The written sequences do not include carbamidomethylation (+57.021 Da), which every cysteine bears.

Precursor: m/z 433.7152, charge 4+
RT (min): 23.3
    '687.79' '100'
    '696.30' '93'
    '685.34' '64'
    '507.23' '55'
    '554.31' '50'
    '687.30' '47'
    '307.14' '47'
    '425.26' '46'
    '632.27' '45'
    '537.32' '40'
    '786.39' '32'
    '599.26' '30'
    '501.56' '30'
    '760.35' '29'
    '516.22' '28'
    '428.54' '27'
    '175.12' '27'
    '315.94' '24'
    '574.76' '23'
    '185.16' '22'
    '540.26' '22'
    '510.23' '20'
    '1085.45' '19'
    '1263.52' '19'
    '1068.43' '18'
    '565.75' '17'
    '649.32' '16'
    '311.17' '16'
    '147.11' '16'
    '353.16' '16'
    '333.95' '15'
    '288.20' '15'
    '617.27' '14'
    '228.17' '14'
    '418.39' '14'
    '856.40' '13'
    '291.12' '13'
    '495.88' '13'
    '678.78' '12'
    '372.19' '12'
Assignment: IVKQDEYTRYECK 99%
Modifications: only the fixed ones
Elemental formula: C75H118N20O25S
Precursor mass error: +1.1 ppm
Backbone bonds with an ion: 10 of 12
Taxon: Mus musculus
Neutral mass: 1730.832 Da
Order taken from the database: T8-R9, Y10-E11
Annotated peaks:
    '687.79' '100' y10-NH3++
    '696.30' '93' y10++
    '685.34' '64' n/a
    '507.23' '55' y11+++
    '554.31' '50' n/a
    '687.30' '47' y10-H2O++
    '307.14' '47' y2
    '425.26' '46' n/a
    '632.27' '45' y9++
    '537.32' '40' n/a
    '786.39' '32' n/a
    '599.26' '30' y4
    '501.56' '30' n/a
    '760.35' '29' y11++
    '516.22' '28' n/a
    '428.54' '27' n/a
    '175.12' '27' n/a
    '315.94' '24' n/a
    '574.76' '23' y8++
    '185.16' '22' a2
    '540.26' '22' y12+++
    '510.23' '20' y7++
    '1085.45' '19' n/a
    '1263.52' '19' y9
    '1068.43' '18' n/a
    '565.75' '17' y8-H2O++
    '649.32' '16' n/a
    '311.17' '16' n/a
    '147.11' '16' y1
    '353.16' '16' n/a
    '333.95' '15' n/a
    '288.20' '15' n/a
    '617.27' '14' n/a
    '228.17' '14' VK internal
    '418.39' '14' n/a
    '856.40' '13' y6
    '291.12' '13' y4-H2O++
    '495.88' '13' n/a
    '678.78' '12' n/a
    '372.19' '12' KQD internal
Likely interfering peptide: HTNYTMEHIR, charge 3, m/z 434.54; its peaks: 175.12 [y1], 288.20 [y2], 353.16 [b3], 425.26 [y3], 516.22 [b4], 554.31 [y4], 617.27 [b5], 685.34 [y5], 786.39 [y6]

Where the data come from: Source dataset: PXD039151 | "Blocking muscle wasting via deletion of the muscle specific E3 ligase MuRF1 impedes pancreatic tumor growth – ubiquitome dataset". The sample originates from Mus musculus. The digesting enzyme was trypsin. Measured on Orbitrap Fusion Lumos (HCD).